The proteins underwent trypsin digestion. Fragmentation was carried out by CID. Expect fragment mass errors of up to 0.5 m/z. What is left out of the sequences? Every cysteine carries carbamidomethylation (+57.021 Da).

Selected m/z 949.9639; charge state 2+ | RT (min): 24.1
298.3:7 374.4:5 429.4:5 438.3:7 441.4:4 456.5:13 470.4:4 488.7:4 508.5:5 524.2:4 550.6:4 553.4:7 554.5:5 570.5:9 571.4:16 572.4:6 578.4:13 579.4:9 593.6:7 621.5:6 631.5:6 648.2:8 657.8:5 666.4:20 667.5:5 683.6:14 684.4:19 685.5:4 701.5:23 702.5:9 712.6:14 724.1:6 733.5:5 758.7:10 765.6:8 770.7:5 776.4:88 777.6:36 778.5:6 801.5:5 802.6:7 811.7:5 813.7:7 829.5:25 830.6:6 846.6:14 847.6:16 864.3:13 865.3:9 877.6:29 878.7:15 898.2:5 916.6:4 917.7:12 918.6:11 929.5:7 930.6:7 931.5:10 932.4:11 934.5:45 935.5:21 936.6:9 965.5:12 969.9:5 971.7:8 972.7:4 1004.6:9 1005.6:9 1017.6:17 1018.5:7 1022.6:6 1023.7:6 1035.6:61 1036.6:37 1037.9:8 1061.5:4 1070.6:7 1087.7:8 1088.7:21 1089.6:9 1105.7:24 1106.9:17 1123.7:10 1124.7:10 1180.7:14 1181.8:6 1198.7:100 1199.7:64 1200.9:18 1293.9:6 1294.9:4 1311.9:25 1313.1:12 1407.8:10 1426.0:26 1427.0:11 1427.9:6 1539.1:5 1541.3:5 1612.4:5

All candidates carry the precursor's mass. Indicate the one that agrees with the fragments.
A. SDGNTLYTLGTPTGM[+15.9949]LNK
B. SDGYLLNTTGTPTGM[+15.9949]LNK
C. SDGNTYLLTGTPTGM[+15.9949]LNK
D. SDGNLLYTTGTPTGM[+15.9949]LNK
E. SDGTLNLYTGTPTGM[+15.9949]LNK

E, which is SDGTLNLYTGTPTGM[+15.9949]LNK. The b and y ion matches total 11 for A, 10 for B, 12 for C, 10 for D and 15 for E.

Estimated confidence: secure, 99%
Matched peaks:
- 374.4: y3
- 578.4: y5
- 776.4: y7
- 877.6: y8
- 934.5: y9
- 1035.6: y10
- 1198.7: y11
- 701.5: b7
- 965.5: b9
- 1022.6: b10
- 1123.7: b11
- 916.6: y9-18
- 1017.6: y10-18
- 1180.7: y11-18
- 1407.8: y13-18
- 570.5: b6-18
- 571.4: b6-17
- 683.6: b7-18
- 684.4: b7-17
- 846.6: b8-18
- 847.6: b8-17
- 1004.6: b10-18
- 1105.7: b11-18
- 572.4: b6-17 M+1
- 685.5: b7-17 M+1
- 702.5: b7 M+1
- 777.6: y7 M+1
- 878.7: y8 M+1
- 935.5: y9 M+1
- 1036.6: y10 M+1
- 1181.8: y11-18 M+1
- 1199.7: y11 M+1